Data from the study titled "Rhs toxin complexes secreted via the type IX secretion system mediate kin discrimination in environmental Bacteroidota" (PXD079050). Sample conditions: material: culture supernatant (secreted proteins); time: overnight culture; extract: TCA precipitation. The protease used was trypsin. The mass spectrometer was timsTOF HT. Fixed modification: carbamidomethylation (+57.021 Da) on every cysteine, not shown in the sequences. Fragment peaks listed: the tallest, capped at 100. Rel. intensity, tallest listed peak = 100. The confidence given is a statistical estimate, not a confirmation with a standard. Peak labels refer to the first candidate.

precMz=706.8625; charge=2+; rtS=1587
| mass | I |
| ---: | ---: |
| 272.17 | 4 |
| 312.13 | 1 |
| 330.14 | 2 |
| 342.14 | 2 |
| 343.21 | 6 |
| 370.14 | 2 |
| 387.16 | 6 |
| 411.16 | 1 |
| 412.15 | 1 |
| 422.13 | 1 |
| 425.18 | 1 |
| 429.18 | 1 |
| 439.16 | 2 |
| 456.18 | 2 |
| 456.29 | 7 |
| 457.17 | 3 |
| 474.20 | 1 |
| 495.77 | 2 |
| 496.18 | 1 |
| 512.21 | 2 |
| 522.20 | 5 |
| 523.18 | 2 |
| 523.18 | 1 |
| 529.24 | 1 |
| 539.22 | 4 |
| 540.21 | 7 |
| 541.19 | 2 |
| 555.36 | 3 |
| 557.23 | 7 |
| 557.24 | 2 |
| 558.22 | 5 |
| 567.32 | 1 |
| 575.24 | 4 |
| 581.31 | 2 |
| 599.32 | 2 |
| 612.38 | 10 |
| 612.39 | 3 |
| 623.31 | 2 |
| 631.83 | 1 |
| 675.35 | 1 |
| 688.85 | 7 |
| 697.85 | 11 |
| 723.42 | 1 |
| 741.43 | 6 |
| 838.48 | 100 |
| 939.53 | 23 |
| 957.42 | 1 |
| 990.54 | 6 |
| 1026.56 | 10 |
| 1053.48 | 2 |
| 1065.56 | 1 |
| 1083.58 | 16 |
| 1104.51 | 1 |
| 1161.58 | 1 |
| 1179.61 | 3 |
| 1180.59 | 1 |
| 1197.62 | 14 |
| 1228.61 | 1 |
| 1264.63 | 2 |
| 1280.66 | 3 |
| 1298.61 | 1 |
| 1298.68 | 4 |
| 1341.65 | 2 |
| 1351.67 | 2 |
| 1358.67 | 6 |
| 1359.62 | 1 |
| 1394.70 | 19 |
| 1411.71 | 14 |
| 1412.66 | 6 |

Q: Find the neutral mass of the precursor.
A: Computed: 1411.710 Da. Method: (m/z − 1.00728) × 2.

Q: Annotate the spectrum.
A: 272.17: y2, 343.21: y3, 456.29: y4, 555.36: y5, 612.38: y6, 741.43: y7, 838.48: y8, 939.53: y9, 1026.56: y10, 1083.58: y11, 1197.62: y12, 599.32: y12 2+, 1298.68: y13, 330.14: b3, 387.16: b4, 474.20: b5, 575.24: b6, 957.42: b10, 723.42: y7-H2O, 1065.56: y11-H2O, 1179.61: y12-H2O, 1180.59: y12-NH3, 1280.66: y13-H2O, 312.13: b3-H2O, 370.14: b4-NH3, 456.18: b5-H2O, 457.17: b5-NH3, 557.23: b6-H2O, 558.22: b6-NH3, 1053.48: b11-NH3, 697.85: precursor-H2O 2+, 567.32: PEGVIA internal

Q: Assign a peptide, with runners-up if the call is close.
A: NTNGSTPEGVIAPR - very high